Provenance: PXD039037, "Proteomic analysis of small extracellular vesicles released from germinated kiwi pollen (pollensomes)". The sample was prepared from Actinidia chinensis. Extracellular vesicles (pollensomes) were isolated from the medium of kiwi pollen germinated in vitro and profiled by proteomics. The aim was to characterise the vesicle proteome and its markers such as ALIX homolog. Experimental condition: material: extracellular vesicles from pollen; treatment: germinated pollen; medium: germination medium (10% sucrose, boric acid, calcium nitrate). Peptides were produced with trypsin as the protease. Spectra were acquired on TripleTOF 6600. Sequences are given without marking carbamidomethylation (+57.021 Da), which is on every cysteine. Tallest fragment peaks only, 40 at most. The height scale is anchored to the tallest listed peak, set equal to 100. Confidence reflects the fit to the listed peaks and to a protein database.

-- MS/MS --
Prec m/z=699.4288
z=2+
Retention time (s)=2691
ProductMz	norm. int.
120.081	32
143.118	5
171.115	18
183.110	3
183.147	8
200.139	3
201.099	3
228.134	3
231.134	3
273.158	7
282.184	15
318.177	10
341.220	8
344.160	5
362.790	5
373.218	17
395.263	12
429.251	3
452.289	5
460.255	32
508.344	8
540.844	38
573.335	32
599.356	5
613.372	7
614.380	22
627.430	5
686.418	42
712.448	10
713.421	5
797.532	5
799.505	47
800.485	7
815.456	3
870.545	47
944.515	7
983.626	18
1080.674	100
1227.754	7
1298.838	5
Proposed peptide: VAFPLALILSPTR (confidence 0.99)
Modified residues: none; Molecular formula: C67H112N16O16; Calculated monoisotopic mass: 1396.8442 Da; Share of listed intensity explained: 83%; Residues whose order the peaks leave open: V1-A2, P11-R13
Interpreted peaks:
* 120.081 = F immonium
* 143.118 = a2
* 171.115 = b2
* 282.184 = internal-PLA
* 318.177 = b3
* 373.218 = y3
* 395.263 = internal-PLAL
* 429.251 = internal-AFPL
* 460.255 = y4
* 540.844 = y10 2+
* 573.335 = y5
* 599.356 = b6
* 614.380 = y11 2+
* 686.418 = y6
* 712.448 = b7
* 799.505 = y7
* 870.545 = y8
* 983.626 = y9
* 1080.674 = y10
* 1227.754 = y11